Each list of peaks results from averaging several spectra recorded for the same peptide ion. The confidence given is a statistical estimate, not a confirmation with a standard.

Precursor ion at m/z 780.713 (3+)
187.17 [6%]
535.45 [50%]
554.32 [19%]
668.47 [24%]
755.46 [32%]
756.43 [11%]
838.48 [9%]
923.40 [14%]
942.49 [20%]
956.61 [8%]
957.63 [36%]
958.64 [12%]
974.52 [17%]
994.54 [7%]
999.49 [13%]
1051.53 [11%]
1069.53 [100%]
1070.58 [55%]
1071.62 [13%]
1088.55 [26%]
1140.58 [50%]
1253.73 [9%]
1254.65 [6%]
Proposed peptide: IPLAGTDTC[Carbamidomethyl]SALAGAADSNGGGVHK, 0.90
Modified residues: carbamidomethylation on C9; Chemical formula: C96H158N30O36S; Monoisotopic mass: 2339.1176 Da; Bonds covered: 5 of 24; Order taken from the database: I1-A11, G14-D17, S18-N19, G20-K25
Fragment ions:
mz,ion
535.45,y12++
554.32,y6
668.47,b7 or y7
755.46,y8
756.43,y8 isotope
994.54,y11-H2O
999.49,b10-NH3
1051.53,y12-H2O
1069.53,y12
1070.58,y12 isotope
1088.55,b24-H2O++
1140.58,y13
1253.73,y14
1254.65,y14 isotope

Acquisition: The sample was sourced from Zea mays. Fragmentation = HCD. Expect fragment mass errors of up to 0.5 m/z.